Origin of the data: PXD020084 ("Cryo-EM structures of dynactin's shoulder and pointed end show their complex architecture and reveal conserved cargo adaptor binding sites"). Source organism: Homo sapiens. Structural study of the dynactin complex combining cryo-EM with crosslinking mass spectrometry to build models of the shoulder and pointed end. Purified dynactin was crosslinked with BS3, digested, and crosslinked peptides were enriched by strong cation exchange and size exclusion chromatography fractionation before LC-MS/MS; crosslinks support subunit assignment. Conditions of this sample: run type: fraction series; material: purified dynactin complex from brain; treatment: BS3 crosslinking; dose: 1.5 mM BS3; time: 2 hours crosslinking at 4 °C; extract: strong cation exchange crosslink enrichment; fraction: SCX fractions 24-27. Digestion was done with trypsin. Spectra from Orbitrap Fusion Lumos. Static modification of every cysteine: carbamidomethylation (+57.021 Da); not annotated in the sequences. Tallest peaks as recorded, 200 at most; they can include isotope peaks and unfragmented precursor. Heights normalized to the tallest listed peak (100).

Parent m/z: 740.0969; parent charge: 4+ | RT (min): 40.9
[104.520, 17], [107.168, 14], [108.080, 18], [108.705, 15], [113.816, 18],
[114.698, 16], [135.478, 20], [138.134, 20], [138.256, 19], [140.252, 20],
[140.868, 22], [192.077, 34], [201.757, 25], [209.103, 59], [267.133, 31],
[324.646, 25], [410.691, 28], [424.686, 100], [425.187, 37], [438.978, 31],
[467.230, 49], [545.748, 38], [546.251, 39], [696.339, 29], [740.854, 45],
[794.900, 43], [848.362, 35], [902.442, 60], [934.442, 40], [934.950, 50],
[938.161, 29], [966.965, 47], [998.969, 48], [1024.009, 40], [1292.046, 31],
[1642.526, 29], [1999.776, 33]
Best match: AHQSHSAEIESQIDRICEM(+15.99)GEVMRK
Posterior probability: 0.30
Other candidates: AHQSHSAEIESQIDRICEMGEVM(+15.99)RK (0.25)
The peaks do not settle the modification site.
Ions assigned, assuming the first:
209.10: b2
324.65: b6 2+
424.69: b8 2+
425.19: b8 2+ 13C
545.75: b10 2+
546.25: b10 2+ 13C
848.36: b8
902.44: y15-CH4SO 2+
934.44: y15 2+
934.95: y15 2+ 13C
966.97: y16-CH4SO 2+
998.97: y16 2+